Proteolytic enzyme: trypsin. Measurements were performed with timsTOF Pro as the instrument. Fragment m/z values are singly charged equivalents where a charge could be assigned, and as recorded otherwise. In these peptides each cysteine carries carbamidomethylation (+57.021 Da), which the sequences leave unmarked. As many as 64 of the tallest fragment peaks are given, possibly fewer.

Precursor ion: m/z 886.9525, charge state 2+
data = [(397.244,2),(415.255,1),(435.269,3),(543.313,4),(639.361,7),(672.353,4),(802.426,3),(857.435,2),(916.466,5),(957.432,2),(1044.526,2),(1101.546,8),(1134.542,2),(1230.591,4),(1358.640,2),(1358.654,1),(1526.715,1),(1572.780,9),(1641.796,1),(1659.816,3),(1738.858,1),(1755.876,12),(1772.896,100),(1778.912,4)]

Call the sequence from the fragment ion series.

With m/z 886.9525 and charge 2+, the precursor has a neutral mass of 1771.890 Da.

y-ion series, C-terminus onward, starting at 19.018 (water plus a proton):
y ion 435.269: +416.251 = unidentified residues
y ion 639.361: +204.092 = a mass that would fit F + G
y ion 802.426: +163.065 = Y
y ion 916.466: +114.040 = N
y ion 1044.526: +128.060 = Q
y ion 1101.546: +57.020 = G
y ion 1230.591: +129.045 = E
y ion 1358.654: +128.063 = Q
y ion 1572.780: +214.126 = a mass that would fit L/I + T
y ion 1659.816: +87.036 = S
End of the y ladder to MH+: 113.08 = L/I

b ions, from the N-terminus, starting at a proton (1.007):
b ion 415.255: +414.248 = unidentified residues
b ion 543.313: +128.058 = Q
b ion 672.353: +129.040 = E
b ion 857.435: +185.082 = a mass that would fit A + N, or G + Q
b ion 1134.542: +277.107 = a mass that would fit N + Y

From these steps alone: LS[214.126 Da]QEGQNY[204.092 Da][416.251 Da]. Mass does not tell L from I, so L stands for either.

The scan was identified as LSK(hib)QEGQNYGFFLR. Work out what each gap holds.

- K(hib): calculated 214.132, observed 214.126
- GF: calculated 204.090, observed 204.092
- FLR: calculated 416.254, observed 416.251
Whole peptide: calculated 1771.889 Da, measured 1771.890.

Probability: 0.90
Fragment annotation: 397.244: b3-H2O, 415.255: b3, 435.269: y3, 543.313: b4, 639.361: y5, 672.353: b5, 802.426: y6, 857.435: b7, 916.466: y7, 1044.526: y8, 1101.546: y9, 1134.542: b9, 1230.591: y10, 1358.654: y11, 1572.780: y12, 1641.796: y13-H2O, 1659.816: y13, 1772.896: p